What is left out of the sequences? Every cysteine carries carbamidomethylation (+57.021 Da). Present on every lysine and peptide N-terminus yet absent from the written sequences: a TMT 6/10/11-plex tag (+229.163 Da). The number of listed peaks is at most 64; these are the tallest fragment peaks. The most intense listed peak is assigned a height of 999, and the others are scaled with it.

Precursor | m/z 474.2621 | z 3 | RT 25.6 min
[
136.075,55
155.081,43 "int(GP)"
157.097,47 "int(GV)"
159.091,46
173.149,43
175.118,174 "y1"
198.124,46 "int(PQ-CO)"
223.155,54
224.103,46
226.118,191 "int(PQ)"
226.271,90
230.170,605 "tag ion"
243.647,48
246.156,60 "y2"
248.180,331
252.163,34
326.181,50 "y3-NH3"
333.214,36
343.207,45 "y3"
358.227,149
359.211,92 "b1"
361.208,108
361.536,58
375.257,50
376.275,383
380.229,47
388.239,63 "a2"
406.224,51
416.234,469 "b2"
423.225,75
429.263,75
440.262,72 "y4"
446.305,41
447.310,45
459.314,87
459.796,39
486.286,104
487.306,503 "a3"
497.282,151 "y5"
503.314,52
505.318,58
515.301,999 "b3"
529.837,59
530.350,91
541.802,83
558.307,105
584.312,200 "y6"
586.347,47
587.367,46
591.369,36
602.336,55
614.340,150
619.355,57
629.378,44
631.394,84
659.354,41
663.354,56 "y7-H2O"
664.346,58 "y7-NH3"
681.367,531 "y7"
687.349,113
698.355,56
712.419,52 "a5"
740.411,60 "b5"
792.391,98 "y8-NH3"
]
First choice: EGVPQPSGPPAR
ID confidence: 99%
PTMs: only the fixed ones
Formula: C59[13C]4H102N17[15N]O19
Calculated mass: 1419.7673 Da
Matched intensity: 59%
Organism: Homo sapiens
Neutral mass: 1419.764 Da
Order not shown by the fragments: P4-Q5

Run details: Sample organism: Homo sapiens. The digesting enzyme was trypsin. The spectra come from Orbitrap Fusion, and fragmentation was by HCD.